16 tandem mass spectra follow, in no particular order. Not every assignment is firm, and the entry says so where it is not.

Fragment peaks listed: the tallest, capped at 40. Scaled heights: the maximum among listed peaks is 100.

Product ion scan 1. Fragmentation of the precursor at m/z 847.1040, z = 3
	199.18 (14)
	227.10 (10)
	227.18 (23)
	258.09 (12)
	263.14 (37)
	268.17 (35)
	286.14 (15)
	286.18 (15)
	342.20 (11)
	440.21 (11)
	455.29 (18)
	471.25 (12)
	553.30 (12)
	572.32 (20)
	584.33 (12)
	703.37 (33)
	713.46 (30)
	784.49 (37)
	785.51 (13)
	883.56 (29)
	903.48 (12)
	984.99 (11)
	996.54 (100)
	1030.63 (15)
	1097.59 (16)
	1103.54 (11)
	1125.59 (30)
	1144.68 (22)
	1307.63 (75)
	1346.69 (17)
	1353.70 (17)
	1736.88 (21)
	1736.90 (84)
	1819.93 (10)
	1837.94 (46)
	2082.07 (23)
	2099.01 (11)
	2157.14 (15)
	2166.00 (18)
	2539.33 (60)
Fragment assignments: y(6) = 713.46, y(7) = 784.49, y(8) = 883.56, y(9) = 1030.63, y(10) = 1144.68, y(15) = 1736.90, y(16) = 1837.94, y(17)++ = 984.99, y(18) = 2082.07, y(16)-H2O = 1819.93, b(5)-H2O = 440.21, b(6)-H2O = 553.30, VAP internal = 268.17, EVL internal = 342.20
Sequence: ATN(deam)GLLMTPC(cam)YTANFVAPEVLKK
Estimated probability: 0.80

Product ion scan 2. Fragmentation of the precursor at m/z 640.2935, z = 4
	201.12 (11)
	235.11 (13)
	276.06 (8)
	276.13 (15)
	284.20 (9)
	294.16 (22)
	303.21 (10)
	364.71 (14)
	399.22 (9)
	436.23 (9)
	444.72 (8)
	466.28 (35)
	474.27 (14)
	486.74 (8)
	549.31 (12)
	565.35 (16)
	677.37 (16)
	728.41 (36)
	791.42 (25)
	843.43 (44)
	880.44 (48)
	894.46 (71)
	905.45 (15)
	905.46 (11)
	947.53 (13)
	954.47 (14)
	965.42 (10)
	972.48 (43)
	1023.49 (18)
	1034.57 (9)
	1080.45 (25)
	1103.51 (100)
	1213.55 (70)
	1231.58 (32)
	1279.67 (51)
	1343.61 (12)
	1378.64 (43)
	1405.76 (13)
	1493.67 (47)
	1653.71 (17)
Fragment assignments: y(2) = 303.21, y(3) = 466.28, y(4) = 565.35, y(5) = 728.41, y(5)++ = 364.71, y(6) = 843.43, y(7) = 972.48, y(7)++ = 486.74, y(8) = 1103.51, y(9) = 1231.58, y(10) = 1378.64, y(11) = 1493.67, y(12) = 1653.71, b(5) = 436.23, b(6) = 549.31, b(8) = 677.37, b(9) = 791.42, b(10) = 905.46, y(7)-H2O = 954.47, y(9)-H2O = 1213.55, b(10)-NH3++ = 444.72, C(cam)D internal = 276.06, FQ internal = 276.13, GVH internal = 294.16
Sequence: AAGVHLGANNC(cam)DFQMEDYVYKR
Estimated probability: 0.99
Intensity explained: 66%
Bond coverage: 15 of 21
Protein match: Small ribosomal subunit protein uS2 (v1g198553, A7RKS5)

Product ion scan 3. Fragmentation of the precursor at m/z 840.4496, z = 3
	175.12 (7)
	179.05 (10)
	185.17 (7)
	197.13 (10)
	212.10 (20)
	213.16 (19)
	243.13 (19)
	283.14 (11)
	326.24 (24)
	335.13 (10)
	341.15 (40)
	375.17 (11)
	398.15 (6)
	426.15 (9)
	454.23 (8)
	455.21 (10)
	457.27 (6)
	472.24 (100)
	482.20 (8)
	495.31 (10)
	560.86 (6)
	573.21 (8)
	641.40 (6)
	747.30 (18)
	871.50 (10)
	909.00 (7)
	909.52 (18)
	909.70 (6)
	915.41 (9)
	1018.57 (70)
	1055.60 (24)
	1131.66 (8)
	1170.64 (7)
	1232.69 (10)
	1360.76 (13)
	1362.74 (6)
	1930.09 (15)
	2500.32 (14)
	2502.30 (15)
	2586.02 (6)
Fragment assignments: y(5) = 641.40, y(7) = 871.50, y(8) = 1018.57, y(9) = 1131.66, y(10) = 1232.69, y(11) = 1360.76, y(15)++ = 909.00, y(16) = 1930.09, b(3) = 283.14, b(4)-NH3 = 426.15, b(5)-NH3 = 573.21, b(8)-H2O = 915.41, LTEL internal = 457.27
Sequence: QGPC(cam)FLTELIQTIFTEQRPKI
Estimated probability: 0.90
Intensity explained: 29%
Bond coverage: 9 of 20
Protein match: Vitellogenin (NEMVEDRAFT_v1g205229, A7S177)

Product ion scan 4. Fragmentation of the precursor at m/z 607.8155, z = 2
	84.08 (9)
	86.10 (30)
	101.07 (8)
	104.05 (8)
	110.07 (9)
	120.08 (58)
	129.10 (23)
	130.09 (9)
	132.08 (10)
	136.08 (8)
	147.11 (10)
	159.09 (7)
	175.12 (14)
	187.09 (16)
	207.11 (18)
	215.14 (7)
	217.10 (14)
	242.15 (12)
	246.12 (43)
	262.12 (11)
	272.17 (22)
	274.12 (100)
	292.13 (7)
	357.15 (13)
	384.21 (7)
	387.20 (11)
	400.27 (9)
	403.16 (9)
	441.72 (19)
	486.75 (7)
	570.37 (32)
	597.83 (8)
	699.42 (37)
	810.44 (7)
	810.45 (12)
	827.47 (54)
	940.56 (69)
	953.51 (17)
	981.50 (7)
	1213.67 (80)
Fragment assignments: nothing assigned
Sequence: not identified

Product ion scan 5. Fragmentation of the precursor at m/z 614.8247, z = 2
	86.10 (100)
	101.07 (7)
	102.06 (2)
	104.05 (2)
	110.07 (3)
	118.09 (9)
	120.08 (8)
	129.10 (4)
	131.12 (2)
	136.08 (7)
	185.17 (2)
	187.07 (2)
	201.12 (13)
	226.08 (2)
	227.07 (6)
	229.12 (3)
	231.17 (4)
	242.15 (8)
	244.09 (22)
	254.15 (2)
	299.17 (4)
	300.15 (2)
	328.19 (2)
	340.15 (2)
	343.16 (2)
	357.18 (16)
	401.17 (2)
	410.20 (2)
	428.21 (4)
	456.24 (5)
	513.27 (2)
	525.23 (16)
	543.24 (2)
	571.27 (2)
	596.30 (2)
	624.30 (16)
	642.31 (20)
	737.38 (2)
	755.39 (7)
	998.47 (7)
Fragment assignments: y(1) = 118.09, y(2) = 231.17, b(2) = 229.12, b(4) = 456.24, b(5) = 571.27, b(9) = 998.47, y(7)-H2O = 755.39, a(2) = 201.12, DQ internal = 244.09, IND internal = 343.16, LDQ internal = 357.18, LDQA internal = 428.21, immonium L/I = 86.10, immonium Q = 101.07
Sequence: DLINDLDQALV
Estimated probability: 0.75

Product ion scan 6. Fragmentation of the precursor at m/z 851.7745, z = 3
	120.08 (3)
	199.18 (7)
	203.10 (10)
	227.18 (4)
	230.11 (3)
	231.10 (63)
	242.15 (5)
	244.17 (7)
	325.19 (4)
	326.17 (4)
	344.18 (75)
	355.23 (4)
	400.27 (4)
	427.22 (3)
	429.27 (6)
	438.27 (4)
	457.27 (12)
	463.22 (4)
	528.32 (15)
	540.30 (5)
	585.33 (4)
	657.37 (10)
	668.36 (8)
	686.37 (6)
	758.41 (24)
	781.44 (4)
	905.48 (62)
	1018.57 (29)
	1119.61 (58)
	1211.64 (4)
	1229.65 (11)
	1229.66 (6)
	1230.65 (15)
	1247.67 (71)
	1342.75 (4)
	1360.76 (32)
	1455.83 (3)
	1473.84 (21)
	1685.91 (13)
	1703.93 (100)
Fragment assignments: nothing assigned
Sequence: no reliable match

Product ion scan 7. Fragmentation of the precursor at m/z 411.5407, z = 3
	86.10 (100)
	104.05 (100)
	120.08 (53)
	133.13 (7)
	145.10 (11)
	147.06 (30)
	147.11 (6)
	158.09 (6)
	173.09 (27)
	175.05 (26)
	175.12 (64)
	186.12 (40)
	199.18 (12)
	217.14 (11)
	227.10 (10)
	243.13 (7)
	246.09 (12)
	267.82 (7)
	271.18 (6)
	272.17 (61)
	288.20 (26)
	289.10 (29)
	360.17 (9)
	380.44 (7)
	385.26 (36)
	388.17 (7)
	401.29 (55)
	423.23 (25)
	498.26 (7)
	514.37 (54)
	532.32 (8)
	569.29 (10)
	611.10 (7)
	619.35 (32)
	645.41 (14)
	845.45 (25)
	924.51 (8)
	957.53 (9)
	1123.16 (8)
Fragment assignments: y(1) = 175.12, y(2) = 272.17, y(3) = 385.26, y(4) = 532.32, y(5) = 619.35, y(7) = 845.45, y(7)++ = 423.23, b(1) = 175.05, b(2) = 289.10, b(3) = 388.17, y(1)-NH3 = 158.09, a(1) = 147.06, a(3) = 360.17, PE internal = 227.10, immonium L/I = 86.10, immonium M = 104.05, immonium F = 120.08
Sequence: (carb)-MNVPESFLPR
Estimated probability: 0.90
Intensity explained: 64%
Bond coverage: 8 of 9
Protein match: Vitellogenin (NEMVEDRAFT_v1g205229, A7S177)

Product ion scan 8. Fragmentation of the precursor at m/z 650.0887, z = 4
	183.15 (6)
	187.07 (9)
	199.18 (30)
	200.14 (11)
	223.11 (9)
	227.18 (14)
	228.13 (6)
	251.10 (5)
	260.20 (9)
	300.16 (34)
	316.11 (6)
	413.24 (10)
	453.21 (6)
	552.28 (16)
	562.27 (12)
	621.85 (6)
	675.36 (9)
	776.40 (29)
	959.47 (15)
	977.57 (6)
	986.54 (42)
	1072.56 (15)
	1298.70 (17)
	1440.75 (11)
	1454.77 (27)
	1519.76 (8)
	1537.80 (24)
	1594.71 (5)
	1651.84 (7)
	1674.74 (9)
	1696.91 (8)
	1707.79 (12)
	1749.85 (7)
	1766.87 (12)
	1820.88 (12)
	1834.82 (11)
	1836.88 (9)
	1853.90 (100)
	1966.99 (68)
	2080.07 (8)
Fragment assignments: y(2) = 260.20, y(8) = 977.57, b(2) = 187.07, b(3) = 300.16, b(4) = 413.24, b(17) = 1966.99, b(18) = 2080.07, y(15)-H2O = 1853.90
Sequence: ADLLIISDNPH(cam)QMDAFKLEEIK
Estimated probability: 0.20
Other possibilities: ADLLIISDNPHQM(cam)DAFKLEEIK (0.05)
The site of the modification is ambiguous.

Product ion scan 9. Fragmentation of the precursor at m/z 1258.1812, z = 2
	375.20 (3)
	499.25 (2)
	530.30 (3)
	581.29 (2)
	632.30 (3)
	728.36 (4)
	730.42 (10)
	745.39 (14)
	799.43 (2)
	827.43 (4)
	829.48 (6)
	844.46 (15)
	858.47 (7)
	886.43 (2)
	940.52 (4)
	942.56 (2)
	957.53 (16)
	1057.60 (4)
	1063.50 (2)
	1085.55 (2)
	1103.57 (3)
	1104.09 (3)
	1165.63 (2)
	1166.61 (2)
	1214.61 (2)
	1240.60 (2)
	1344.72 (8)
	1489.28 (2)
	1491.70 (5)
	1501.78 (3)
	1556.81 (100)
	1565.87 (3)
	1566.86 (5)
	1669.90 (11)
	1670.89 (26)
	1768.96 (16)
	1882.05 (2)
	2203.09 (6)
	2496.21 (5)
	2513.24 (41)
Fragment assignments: y(4) = 530.30, y(6) = 730.42, y(7) = 829.48, y(8) = 942.56, y(9) = 1057.60, y(12) = 1344.72, y(14) = 1556.81, y(15) = 1669.90, y(16) = 1768.96, y(17) = 1882.05, b(3) = 375.20, b(5) = 632.30, b(6) = 745.39, b(7) = 844.46, b(8) = 957.53, b(6)-NH3 = 728.36, b(7)-NH3 = 827.43, b(8)-NH3 = 940.52, QEQL internal = 499.25
Sequence: FVQEQLVLPDGMVDLVSLNIQR with an M+2 precursor
Estimated probability: 0.99
Intensity explained: 64%
Bond coverage: 11 of 21
Protein match: Uncharacterized protein (NEMVEDRAFT_v1g142064, A7T1P5)

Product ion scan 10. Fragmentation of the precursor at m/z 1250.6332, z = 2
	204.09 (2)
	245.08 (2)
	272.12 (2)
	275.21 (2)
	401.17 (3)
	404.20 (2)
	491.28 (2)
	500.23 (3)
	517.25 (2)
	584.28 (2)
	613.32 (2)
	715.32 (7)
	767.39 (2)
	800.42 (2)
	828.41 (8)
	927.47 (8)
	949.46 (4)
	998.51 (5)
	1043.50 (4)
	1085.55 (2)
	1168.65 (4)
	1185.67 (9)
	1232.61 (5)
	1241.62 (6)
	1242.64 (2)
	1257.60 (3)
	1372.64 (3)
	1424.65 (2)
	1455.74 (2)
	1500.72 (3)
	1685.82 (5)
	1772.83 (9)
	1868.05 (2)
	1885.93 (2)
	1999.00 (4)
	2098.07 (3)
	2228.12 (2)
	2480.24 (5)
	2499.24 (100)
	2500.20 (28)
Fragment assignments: y(2) = 275.21, y(4) = 491.28, y(6) = 767.39, y(8) = 1043.50, y(10) = 1257.60, y(11) = 1372.64, y(12) = 1500.72, y(14) = 1685.82, y(15) = 1772.83, y(16) = 1885.93, y(17) = 1999.00, y(18) = 2098.07, b(3) = 272.12, b(4) = 401.17, b(5) = 500.23, b(6) = 613.32, b(10) = 998.51, b(12) = 1241.62, b(14) = 1455.74
Sequence: GVDEVLLSGQKDVDEFFESEKK with an M+2 precursor
Estimated probability: 0.90
Intensity explained: 25%
Bond coverage: 13 of 21
Protein match: Sorting nexin (NEMVEDRAFT_v1g161158, A7RP73)

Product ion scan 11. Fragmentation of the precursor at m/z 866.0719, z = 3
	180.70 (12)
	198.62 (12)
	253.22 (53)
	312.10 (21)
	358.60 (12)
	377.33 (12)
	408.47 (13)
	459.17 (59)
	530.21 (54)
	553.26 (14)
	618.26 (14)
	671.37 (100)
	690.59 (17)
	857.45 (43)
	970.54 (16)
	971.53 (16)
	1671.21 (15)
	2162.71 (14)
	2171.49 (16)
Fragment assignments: y(6) = 671.37, y(7) = 857.45, y(8) = 970.54, b(3) = 312.10, b(4) = 459.17, b(5) = 530.21
Sequence: C(pyrocam)APFAYAVNGMTC(cam)SLIWPAQDIK
Estimated probability: 0.40

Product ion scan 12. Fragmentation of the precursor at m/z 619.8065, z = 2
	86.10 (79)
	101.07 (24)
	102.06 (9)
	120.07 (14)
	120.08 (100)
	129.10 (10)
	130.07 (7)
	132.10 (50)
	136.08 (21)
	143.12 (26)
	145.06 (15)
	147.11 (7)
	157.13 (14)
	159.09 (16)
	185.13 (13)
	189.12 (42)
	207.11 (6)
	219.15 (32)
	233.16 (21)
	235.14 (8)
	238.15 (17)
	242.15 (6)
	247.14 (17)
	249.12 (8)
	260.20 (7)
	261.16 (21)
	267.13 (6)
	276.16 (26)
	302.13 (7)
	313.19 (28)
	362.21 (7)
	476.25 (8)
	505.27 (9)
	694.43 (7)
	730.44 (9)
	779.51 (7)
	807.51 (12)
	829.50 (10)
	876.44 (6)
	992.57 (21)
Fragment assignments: y(1) = 132.10, y(2) = 189.12, y(3) = 276.16, b(2) = 185.13, b(3) = 313.19, b(4) = 476.25, a(2) = 157.13, SDV internal = 302.13, immonium L/I = 86.10, immonium Q = 101.07, immonium Y = 136.08, immonium W = 159.09
Sequence: ALQYWSDVSGL
Estimated probability: 0.99
Intensity explained: 44%
Bond coverage: 6 of 10
Protein match: Peptidase metallopeptidase domain-containing protein (NEMVEDRAFT_v1g82725, A7RIQ1)

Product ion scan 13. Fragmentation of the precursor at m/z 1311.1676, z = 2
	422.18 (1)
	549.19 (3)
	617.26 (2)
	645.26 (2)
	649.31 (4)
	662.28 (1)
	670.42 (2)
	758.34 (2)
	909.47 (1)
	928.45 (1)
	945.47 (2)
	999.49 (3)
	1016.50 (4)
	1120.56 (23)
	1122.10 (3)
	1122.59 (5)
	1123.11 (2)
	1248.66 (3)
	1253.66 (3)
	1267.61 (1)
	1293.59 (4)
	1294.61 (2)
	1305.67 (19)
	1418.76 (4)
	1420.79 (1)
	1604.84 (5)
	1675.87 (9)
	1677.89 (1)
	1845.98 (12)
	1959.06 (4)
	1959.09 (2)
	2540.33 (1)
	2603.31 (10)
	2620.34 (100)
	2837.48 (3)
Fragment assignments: y(3) = 422.18, y(6) = 649.31, y(8) = 909.47, y(10) = 1120.56, y(11) = 1248.66, y(12) = 1305.67, y(13) = 1418.76, y(14) = 1604.84, y(15) = 1675.87, y(17) = 1845.98, y(18) = 1959.06, y(21)++ = 1122.10, b(5) = 549.19, b(6) = 662.28, b(9) = 945.47, b(10) = 1016.50, b(6)-NH3 = 645.26, b(7)-NH3 = 758.34, b(9)-NH3 = 928.45, b(10)-NH3 = 999.49, precursor = 2620.34, y(21)++ iso1 = 1122.59
Sequence: DFDNGILGLAWIGKPNFLGGIC(cam)SR with an M+1 precursor
Estimated probability: 0.99
Intensity explained: 86%
Bond coverage: 13 of 23
Protein match: ADAM10 endopeptidase (NEMVEDRAFT_v1g175837, A7SZR7)

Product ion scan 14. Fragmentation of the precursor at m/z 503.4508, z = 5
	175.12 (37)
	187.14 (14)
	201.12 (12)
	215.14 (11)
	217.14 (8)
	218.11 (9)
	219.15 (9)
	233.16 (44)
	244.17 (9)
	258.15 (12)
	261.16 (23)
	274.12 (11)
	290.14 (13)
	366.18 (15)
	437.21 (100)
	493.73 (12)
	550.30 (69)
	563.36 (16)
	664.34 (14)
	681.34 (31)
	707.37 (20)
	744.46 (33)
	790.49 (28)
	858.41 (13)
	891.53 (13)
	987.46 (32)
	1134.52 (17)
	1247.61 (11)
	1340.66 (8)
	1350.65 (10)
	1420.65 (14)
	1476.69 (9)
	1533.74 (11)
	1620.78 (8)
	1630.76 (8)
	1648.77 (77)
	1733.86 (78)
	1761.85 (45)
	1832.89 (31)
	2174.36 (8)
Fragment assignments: y(1) = 175.12, y(2) = 290.14, y(4) = 550.30, y(5) = 681.34, b(3) = 366.18, b(4) = 437.21, b(6) = 664.34, b(11) = 1350.65, b(15) = 1648.77, b(16) = 1761.85, b(17) = 1832.89, b(12)-NH3 = 1420.65, b(13)-H2O = 1476.69, b(15)-H2O = 1630.76, a(2) = 201.12, a(15) = 1620.78, a(16) = 1733.86, LF-CO internal = 233.16, KE internal = 258.15, LF internal = 261.16
Sequence: DLHANIKEEYHSGPGLAMLFDR
Estimated probability: 0.40

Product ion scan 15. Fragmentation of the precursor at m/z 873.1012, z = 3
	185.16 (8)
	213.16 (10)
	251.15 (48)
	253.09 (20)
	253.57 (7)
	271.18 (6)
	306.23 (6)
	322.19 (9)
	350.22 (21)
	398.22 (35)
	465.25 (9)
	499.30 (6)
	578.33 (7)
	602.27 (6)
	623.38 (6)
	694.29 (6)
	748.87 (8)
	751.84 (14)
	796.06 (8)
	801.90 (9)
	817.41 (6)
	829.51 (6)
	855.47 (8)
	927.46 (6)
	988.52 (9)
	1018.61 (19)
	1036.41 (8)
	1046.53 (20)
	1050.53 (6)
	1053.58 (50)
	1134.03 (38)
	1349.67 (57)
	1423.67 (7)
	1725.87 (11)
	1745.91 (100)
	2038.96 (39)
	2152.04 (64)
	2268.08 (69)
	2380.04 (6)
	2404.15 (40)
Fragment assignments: y(5) = 602.27, y(17) = 2038.96, y(19)++ = 1134.03, y(20) = 2404.15, b(2) = 213.16, b(3) = 350.22, b(4) = 465.25, b(5) = 578.33, b(18) = 2152.04, a(2) = 185.16
Sequence: VLHDLGEEYRDFQLVSLHC(cam)SAK with an M+1 precursor
Estimated probability: 0.60

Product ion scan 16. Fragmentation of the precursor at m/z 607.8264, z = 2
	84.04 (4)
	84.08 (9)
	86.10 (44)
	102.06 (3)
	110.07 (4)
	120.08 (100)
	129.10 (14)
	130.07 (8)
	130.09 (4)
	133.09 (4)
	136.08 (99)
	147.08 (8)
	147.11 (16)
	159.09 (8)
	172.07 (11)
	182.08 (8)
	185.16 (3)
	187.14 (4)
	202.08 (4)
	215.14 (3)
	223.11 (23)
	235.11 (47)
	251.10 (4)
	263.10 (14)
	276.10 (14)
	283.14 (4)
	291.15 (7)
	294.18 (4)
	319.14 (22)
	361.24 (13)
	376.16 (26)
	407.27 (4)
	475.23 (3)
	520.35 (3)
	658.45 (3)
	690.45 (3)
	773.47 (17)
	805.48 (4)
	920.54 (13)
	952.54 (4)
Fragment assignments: y(1) = 147.11, y(2) = 294.18, y(3) = 407.27, y(4) = 520.35, y(6) = 690.45, y(7) = 805.48, y(8) = 952.54, b(2) = 263.10, y(1)-H2O = 129.10, y(1)-NH3 = 130.09, a(2) = 235.11, immonium K-NH3 = 84.08, immonium L/I = 86.10, immonium F = 120.08
Sequence: DFFDGIILFK
Estimated probability: 0.95
Intensity explained: 46%
Bond coverage: 7 of 9
Protein match: Uncharacterized protein (NEMVEDRAFT_v1g167354, A7S7E1)

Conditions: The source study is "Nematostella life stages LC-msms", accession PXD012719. Species sampled: Nematostella vectensis. Eggs dejellied with cysteine; lysis in 8 M urea/ammonium bicarbonate, DTT/iodoacetamide, trypsin digestion, C18 StageTip desalting; nanoUHPLC 180-min gradient on 50 cm PepMap C18, Q Exactive Plus, data-dependent top-15 HCD. Peptides were generated by digestion with trypsin. Peaks come from MaxQuant's processed lists, in which most multiply charged fragments are given as 1+.